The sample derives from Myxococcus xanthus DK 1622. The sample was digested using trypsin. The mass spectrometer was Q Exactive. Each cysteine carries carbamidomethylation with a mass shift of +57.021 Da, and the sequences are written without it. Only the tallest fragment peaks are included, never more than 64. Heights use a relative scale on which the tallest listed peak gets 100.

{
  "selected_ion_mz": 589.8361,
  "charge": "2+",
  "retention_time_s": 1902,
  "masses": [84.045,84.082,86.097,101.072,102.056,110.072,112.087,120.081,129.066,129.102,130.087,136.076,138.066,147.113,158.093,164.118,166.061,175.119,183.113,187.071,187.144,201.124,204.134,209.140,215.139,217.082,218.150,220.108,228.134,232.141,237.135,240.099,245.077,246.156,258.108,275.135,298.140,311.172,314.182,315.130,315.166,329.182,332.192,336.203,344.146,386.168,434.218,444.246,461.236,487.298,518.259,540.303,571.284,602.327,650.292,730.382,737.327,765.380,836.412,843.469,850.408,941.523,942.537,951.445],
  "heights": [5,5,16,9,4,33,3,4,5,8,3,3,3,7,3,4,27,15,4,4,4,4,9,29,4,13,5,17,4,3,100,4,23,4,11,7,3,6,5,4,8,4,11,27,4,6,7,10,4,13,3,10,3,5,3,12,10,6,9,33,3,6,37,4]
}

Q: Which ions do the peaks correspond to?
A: imm(Q-17) at 84.045, imm(L/I) at 86.097, imm(Q) at 101.072, imm(H) at 110.072, imm(R-17) at 112.087, y1-17 at 158.093, y1 at 175.119, internal-DA at 187.071, a2 at 209.140, y2 at 232.141, b2 at 237.135, internal-DAA at 258.108, internal-QDA at 315.130, b3 at 336.203, internal-QDAA at 386.168, y5 at 487.298, y10^2 at 540.303, y6 at 602.327, y7 at 730.382, y8 at 843.469, y9 at 942.537

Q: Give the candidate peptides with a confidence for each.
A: VHVLQDAALGR (99%)
Probably co-isolated: DEVASSFPEAK, charge 2, m/z 590.28; its peaks: y1 at 147.113, y2 at 218.150, b2 at 245.077, b3 at 344.146, y4 at 444.246, y7 at 765.380, y8 at 836.412